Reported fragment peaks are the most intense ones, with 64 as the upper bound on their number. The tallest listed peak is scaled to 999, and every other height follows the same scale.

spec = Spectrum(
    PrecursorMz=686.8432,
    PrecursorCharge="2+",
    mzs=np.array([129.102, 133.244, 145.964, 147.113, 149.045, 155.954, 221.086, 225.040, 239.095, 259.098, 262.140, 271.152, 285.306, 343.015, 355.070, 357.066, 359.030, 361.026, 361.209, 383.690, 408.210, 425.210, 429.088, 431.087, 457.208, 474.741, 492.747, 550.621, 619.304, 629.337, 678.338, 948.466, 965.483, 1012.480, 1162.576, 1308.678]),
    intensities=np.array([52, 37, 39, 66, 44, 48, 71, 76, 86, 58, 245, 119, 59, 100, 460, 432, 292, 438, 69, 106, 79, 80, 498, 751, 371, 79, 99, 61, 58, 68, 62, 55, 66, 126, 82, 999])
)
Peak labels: 457.208 (b7(2+)); 262.140 (y2); 1012.480 (b8); 271.152 (b2); 383.690 (b6(2+)); 1162.576 (b10-CH4SO); 408.210 (b3); 361.209 (y3); 147.113 (y1); 965.483 (y8); 619.304 (b5); 129.102 (y1-H2O)
Sequence: NRHPNFM(+15.99)VVDK
How sure: 99%
Calculated monoisotopic mass: 1371.6718 Da
Share of listed intensity explained: 22%
Bond coverage: 8 of 10
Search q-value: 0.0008
Residues the ladder does not order: N1-R2, P4-N5

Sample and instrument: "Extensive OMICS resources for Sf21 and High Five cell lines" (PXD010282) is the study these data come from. Species in the dataset: Spodoptera frugiperda and Trichoplusia ni. Recorded for this sample: strain: High Five; material: cells; extract: tryptic peptides, high pH reversed-phase prefractionated; method: MaxQuant Andromeda peak list, HCD FTMS. The digesting enzyme was trypsin. Processing: isotope clusters collapsed and converted to charge 1; other peaks left as measured.